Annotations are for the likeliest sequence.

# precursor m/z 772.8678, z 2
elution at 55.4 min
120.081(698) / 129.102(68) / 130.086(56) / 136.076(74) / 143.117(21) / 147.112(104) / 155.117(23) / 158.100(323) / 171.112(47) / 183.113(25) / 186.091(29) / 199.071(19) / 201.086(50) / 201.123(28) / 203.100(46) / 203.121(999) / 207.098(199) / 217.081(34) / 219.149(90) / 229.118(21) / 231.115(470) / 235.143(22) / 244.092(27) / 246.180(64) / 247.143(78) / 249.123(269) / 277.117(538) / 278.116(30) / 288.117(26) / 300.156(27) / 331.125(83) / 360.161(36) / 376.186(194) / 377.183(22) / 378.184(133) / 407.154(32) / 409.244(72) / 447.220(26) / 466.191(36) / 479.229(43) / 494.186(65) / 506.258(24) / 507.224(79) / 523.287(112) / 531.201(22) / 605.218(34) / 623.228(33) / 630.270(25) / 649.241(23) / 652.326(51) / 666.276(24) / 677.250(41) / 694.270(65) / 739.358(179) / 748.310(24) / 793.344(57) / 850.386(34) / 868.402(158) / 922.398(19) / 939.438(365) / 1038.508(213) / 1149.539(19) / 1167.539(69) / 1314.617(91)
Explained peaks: 147.112 is y1 +K, 246.180 is y2 +V, 409.244 is y3 +Y, 523.287 is y4 +N, 652.326 is y5 +E, 739.358 is y6 +S, 868.402 is y7 +E, 939.438 is y8 +A, 1038.508 is y9 +V, 1167.539 is y10 +E, 1314.617 is y11 +F, 231.115 is b2 +MV, 378.184 is b3 +F, 507.224 is b4 +E, 129.102 is y1-H2O, 130.086 is y1-NH3, 506.258 is y4-NH3, 850.386 is y7-H2O, 1149.539 is y10-H2O, 203.121 is a2, 479.229 is a4, 143.117 is internal-VA-CO, 171.112 is internal-VA, 199.071 is internal-ES-H2O, 201.086 is internal-AE, 201.123 is internal-EV-CO, 217.081 is internal-ES, 219.149 is internal-VF-CO, 229.118 is internal-EV, 244.092 is internal-EN, 247.143 is internal-VF, 249.123 is internal-FE-CO, 277.117 is internal-FE, 288.117 is internal-AES, 300.156 is internal-EVA, 331.125 is internal-SEN, 376.186 is internal-VFE, 377.183 is internal-NYV, 407.154 is internal-ENY, 447.220 is internal-FEVA, 494.186 is internal-SENY, 120.081 is imm. F, 136.076 is imm. Y
Sequence: MVFEVAESENYVK
Assignment confidence: very strong, 99%
Theoretical neutral mass: 1543.7228 Da
Precursor error: -1.2 ppm
Intensity explained: 84%
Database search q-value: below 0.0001
Protein: Elongation factor P (efp, A0AA87NMJ5)
Residues: 129-141
Neutral mass: 1543.721 Da
Order not fixed by the main ion series: M1-V2

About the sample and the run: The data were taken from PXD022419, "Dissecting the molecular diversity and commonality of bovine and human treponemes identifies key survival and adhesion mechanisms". Sample details: material: cell pellet. Protease for the digest: trypsin. The experiment used Q Exactive as its mass spectrometer.